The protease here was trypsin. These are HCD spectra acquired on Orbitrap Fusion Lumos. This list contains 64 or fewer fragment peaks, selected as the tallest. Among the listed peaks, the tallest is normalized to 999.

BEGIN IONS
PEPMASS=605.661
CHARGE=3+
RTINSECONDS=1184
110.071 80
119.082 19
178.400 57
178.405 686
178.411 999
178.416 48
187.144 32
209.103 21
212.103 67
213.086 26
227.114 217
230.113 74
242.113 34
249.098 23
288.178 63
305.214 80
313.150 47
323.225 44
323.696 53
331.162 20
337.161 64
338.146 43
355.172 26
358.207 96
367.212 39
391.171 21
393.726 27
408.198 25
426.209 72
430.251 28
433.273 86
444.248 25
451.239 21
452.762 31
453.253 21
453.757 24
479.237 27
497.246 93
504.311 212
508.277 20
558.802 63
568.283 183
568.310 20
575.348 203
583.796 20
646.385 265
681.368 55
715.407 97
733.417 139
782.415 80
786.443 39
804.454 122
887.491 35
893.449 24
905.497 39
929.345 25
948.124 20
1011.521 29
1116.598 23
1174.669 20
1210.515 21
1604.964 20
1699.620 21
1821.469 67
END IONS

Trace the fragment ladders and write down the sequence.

The precursor has m/z 605.661 and charge 3+, which gives a neutral mass of 1813.961 Da.

y ions, from the C-terminus, starting at water plus a proton (19.018):
y2 227.114: +208.096 = a mass that would fit A + H
y3 355.172: +128.058 = Q
y4 426.209: +71.037 = A
y5 497.246: +71.037 = A
y6 568.283: +71.037 = A
y7 681.368: +113.085 = L/I
y8 782.415: +101.047 = T
y10 1011.521: +229.106 = a mass that would fit Q + T
From the final y ion to the full peptide (MH+): 803.45 = a gap (residues unknown)

Beginning at a proton (1.007), read the b ions from the N-terminus:
b1 433.273: +432.266 = Q with the terminal +304.21
b2 504.311: +71.038 = A
b3 575.348: +71.037 = A
b4 646.385: +71.037 = A
b5 733.417: +87.032 = S
b6 804.454: +71.037 = A
b7 905.497: +101.043 = T

From b 905.497, y 782.415 and the neutral mass: 128.06 = Q

Together the steps give [+304.2071]-QAAASATQTLAAAQ<gap 208.096>, with each open stretch written as its mass. Read L as L or I.

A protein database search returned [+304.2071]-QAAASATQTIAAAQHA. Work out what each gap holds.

HA accounts for the 208.096 gap (calc. 208.096).
Whole peptide: calculated 1813.961 Da, measured 1813.961.

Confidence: secure, 99%
What each peak is: b(4) = 646.39 | y(2) = 227.11 | b(2) = 504.31 | b(3) = 575.35 | y(6) = 568.28 | b(5) = 733.42 | b(6) = 804.45 | b(5)-H2O = 715.41 | y(5) = 497.25 | b(1) = 433.27 | y(8) = 782.42 | whole tag = 305.21 | H immonium = 110.07 | internal-TQ = 230.11 | y(4) = 426.21 | internal-TQ-H2O = 212.10 | y(3)-H2O = 337.16 | y(7) = 681.37 | internal-TQT-H2O = 313.15 | y(3)-NH3 = 338.15 | b(7) = 905.50 | b(6)-H2O = 786.44 | b(7)-H2O = 887.49 | y(10) = 1011.52 | y(3) = 355.17 | y(4)-H2O = 408.20 | internal-TQTI = 444.25 | y(9)-NH3 = 893.45 | b(9)-H2O = 1116.60 | y(2)-H2O = 209.10 | internal-TQT = 331.16